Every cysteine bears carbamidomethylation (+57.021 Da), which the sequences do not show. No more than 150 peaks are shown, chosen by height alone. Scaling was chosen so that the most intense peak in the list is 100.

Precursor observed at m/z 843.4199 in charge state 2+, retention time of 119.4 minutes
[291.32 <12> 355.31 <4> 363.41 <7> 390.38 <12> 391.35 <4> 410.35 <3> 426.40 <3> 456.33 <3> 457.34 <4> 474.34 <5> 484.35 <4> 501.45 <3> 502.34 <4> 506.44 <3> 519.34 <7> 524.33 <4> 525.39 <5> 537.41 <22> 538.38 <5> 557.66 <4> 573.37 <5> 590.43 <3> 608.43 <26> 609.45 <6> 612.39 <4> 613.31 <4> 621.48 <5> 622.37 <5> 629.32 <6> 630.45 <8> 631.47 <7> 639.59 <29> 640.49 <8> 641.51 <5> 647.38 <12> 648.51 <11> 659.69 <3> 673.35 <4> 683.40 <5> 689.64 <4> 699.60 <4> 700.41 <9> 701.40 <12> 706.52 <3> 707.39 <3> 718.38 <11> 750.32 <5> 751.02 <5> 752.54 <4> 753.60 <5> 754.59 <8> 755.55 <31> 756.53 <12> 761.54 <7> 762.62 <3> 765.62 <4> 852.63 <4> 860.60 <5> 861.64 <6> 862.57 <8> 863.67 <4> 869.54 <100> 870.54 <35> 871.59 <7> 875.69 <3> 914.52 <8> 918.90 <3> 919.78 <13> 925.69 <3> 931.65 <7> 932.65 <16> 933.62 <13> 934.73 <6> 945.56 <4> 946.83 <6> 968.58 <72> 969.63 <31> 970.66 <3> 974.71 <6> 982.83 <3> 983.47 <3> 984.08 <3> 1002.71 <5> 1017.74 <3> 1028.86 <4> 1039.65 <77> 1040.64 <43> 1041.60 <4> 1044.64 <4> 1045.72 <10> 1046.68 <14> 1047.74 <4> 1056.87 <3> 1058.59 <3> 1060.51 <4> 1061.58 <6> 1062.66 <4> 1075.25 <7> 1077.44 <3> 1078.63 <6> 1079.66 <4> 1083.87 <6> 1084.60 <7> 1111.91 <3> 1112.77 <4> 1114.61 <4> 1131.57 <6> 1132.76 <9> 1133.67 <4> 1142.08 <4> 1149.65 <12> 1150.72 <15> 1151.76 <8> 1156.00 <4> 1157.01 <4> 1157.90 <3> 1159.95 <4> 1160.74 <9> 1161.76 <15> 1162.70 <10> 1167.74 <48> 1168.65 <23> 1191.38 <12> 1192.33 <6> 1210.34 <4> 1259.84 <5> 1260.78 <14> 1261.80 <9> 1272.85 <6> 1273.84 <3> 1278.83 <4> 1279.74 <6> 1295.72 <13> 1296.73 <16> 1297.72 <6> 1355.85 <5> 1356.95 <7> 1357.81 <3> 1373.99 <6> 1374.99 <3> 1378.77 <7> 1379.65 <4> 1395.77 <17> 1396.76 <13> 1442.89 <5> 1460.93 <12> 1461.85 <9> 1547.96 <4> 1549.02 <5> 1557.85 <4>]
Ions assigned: 291.32 y3, 390.38 y4, 502.34 b5-NH3, 537.41 y5, 538.38 y5+i, 590.43 y6-H2O, 608.43 y6, 609.45 y6+i, 629.32 b6-H2O, 630.45 b6-NH3, 639.59 y12-H2O^2, 647.38 b6, 700.41 b7-H2O, 701.40 b7-NH3, 718.38 b7, 755.55 y7, 756.53 y7+i, 869.54 y8, 870.54 y8+i, 914.52 b9-NH3, 968.58 y9, 969.63 y9+i, 1039.65 y10, 1040.64 y10+i, 1060.51 b10-H2O, 1061.58 b10-NH3, 1062.66 b10-NH3+i, 1078.63 b10, 1079.66 b10+i, 1131.57 b11-H2O, 1149.65 b11, 1150.72 y11-NH3, 1151.76 y11-NH3+i, 1167.74 y11, 1168.65 y11+i, 1279.74 b12-NH3, 1295.72 y12, 1296.73 b12, 1297.72 b12+i, 1378.77 b13-NH3, 1379.65 b13-NH3+i, 1395.77 b13, 1396.76 b13+i, 1442.89 y13
Possible identities:
  GEGFQQAVNFAFVGSK	secure
Elemental formula: C77H112N20O23
Calculated mass: 1684.8209 Da
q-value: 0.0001
Measured neutral mass: 1684.825 Da

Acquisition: Recorded for this sample: organism: Bdellovibrio bacteriovorus; material: cells; extract: sucrose gradient top fraction (soluble cytosolic proteins); method: LTQ Orbitrap Velos, CID, 120 min stepped gradient. The proteins had been digested by trypsin. Fragmentation | CID. Expect fragment mass errors of up to 0.5 m/z.